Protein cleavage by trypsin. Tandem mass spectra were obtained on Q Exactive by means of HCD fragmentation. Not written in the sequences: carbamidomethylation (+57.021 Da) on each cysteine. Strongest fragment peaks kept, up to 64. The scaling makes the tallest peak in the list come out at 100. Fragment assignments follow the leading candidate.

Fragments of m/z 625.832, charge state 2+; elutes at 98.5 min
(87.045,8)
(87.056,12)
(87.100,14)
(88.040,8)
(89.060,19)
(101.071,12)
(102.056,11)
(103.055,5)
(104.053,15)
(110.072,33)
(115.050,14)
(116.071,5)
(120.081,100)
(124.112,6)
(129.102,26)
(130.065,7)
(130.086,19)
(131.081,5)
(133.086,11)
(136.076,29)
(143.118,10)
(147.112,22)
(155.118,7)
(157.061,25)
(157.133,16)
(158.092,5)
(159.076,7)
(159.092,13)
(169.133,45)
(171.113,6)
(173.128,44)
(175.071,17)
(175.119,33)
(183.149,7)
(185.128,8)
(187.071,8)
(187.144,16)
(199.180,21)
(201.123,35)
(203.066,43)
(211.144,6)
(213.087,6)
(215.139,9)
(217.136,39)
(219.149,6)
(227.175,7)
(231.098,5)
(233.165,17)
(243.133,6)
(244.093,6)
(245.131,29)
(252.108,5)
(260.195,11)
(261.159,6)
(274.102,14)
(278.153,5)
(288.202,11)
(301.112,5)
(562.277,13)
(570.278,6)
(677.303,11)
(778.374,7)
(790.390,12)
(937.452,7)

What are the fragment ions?
175.119 y1, 288.202 y2, 562.277 y4, 677.303 y5, 790.390 y6, 937.452 y7, 201.123 b2, 158.092 y1-NH3, 173.128 a2, 87.056 N immonium, 88.040 D immonium, 120.081 F immonium

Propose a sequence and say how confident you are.
SLLFLDNCLR
ID confidence: 0.99

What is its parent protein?
Queuine tRNA-ribosyltransferase accessory subunit 2 (QTRT2, Q9H974), residues 167 to 176.

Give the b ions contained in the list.
b2.